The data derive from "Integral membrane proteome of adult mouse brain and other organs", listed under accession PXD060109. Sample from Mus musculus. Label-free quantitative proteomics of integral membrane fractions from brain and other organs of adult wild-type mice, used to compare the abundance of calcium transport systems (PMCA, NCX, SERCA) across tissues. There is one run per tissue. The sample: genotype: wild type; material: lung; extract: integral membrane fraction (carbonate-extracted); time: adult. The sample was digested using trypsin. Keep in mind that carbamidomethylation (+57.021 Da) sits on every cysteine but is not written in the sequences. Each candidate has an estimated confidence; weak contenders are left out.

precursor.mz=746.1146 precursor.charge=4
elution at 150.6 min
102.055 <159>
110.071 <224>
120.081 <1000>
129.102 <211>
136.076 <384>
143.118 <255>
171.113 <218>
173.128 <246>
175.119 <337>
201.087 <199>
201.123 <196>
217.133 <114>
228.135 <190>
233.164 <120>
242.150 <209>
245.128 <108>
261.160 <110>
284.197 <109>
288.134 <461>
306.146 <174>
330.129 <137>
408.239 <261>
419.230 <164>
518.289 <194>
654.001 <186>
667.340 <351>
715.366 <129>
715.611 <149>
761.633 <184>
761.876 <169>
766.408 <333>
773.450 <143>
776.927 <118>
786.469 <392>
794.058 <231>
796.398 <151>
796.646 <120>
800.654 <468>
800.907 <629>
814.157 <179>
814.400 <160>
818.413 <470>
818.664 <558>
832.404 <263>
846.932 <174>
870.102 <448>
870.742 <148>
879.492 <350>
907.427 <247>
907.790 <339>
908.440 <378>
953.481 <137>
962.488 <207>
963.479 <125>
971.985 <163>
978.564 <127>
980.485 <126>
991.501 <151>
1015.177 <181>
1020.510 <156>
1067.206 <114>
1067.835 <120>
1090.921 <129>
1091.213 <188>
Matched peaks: 175.119 y1; 667.340 y5; 766.408 y6; 879.492 y7; 978.564 y8; 201.123 b2; 173.128 a2; 102.055 imm. E; 136.076 imm. Y
What it could be: {"ISYYDQLCTTMAEELNAVIVSIEYR": "90%"}
Molecular formula: C131H205N31O44S2
Intensity explained: 16%
Bond coverage: 6 of 24
Protein match: Neutral cholesterol ester hydrolase 1 (Nceh1, Q8BLF1)
Location: 124-148
Protein's organism: Mus musculus
Residues the ladder does not order: I1-S2, Y3-A17, S21-Y24